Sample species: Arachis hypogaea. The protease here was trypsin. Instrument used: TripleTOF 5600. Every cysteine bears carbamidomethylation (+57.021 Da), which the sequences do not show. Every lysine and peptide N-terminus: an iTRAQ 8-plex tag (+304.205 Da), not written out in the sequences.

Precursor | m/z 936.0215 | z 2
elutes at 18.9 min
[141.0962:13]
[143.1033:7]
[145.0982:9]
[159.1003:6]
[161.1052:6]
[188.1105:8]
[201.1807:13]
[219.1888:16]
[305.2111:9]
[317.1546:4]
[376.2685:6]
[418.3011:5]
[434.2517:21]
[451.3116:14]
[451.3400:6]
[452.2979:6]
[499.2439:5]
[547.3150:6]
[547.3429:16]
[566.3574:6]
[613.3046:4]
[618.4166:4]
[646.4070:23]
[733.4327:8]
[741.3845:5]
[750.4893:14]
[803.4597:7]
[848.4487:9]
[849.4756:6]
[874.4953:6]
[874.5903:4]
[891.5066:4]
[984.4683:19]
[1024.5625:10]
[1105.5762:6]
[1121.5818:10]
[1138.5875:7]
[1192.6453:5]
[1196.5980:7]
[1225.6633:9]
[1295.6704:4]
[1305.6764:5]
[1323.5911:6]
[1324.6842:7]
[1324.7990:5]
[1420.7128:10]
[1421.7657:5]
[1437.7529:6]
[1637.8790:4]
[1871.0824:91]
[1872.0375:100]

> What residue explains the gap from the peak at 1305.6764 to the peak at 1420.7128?
They sit 115.0364 apart, and that matches aspartate (D) (residue mass 115.0269).

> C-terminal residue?
K = lysine.

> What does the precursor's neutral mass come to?
Applying (m/z − 1.00728) × 2 yields 1870.028 Da.

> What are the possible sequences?
ELVSN(+0.98)ASDALDK
Est. probability: 0.95

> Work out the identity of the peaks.
305.2111	whole tag
434.2517	b1
451.3116	y1
547.3429	b2
613.3046	y9²⁺
618.4166	a3
646.4070	b3
733.4327	b4
1121.5818	b8
1138.5875	y8
1305.6764	b10
1324.6842	y10
1420.7128	b11
1437.7529	y11

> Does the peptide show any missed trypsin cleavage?
Zero.

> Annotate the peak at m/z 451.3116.
At m/z 451.3116 the ion is y1, which denotes the last residue (K), charge 1+.

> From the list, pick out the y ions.
y1, y8, y9, y10 and y11.